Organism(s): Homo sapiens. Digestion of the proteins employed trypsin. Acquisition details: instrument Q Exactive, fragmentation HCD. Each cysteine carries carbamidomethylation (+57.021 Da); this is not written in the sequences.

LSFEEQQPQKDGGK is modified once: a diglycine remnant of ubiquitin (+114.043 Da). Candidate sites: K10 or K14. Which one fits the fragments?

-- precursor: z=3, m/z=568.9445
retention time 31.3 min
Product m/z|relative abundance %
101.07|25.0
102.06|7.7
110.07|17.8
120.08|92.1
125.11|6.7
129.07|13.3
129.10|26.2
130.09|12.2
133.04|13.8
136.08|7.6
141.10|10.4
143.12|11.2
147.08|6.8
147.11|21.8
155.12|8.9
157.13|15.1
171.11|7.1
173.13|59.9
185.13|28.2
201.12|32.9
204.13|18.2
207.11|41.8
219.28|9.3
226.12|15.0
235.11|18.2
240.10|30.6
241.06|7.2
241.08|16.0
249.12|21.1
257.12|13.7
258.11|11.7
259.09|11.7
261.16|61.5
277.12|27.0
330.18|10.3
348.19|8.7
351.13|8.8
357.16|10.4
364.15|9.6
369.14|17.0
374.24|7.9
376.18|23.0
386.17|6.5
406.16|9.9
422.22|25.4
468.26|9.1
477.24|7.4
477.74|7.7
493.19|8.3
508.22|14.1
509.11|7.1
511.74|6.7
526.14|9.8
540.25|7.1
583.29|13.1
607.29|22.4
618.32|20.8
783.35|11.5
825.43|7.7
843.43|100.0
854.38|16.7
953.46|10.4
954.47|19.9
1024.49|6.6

The location is K10: LSFEEQQPQK(+114.04)DGGK. y1 at 147.11, y2 at 204.13 and y4 at 376.18 can be explained by K10 but not by K14.

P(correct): 99%
Marked peaks: 101.07 (imm Q), 102.06 (imm E), 120.08 (imm F), 129.10 (y1-H2O), 130.09 (y1-NH3), 147.11 (y1), 173.13 (a2), 201.12 (b2), 204.13 (y2), 207.11 (int. SF-CO), 226.12 (int. QP), 235.11 (int. SF), 240.10 (int. EQ-H2O), 241.08 (int. EE-H2O), 249.12 (int. FE-CO), 257.12 (int. QQ), 258.11 (int. EQ), 259.09 (int. EE), 261.16 (y3), 277.12 (int. FE), 330.18 (b3-H2O), 364.15 (int. SFE), 376.18 (y4), 386.17 (int. EQQ), 406.16 (int. FEE), 422.22 (y7 2+), 468.26 (int. PQK(+114.04)), 477.24 (b4), 477.74 (y8-NH3 2+), 493.19 (int. SFEE), 583.29 (int. PQK(+114.04)D), 618.32 (y5), 825.43 (y7-H2O), 843.43 (y7), 954.47 (y8-NH3)
Looks chimeric with: IAVAAQNCYK, 2+, precursor 569.29. Ions: 185.13 (b2), 783.35 (y6), 854.38 (y7), 953.46 (y8), 1024.49 (y9)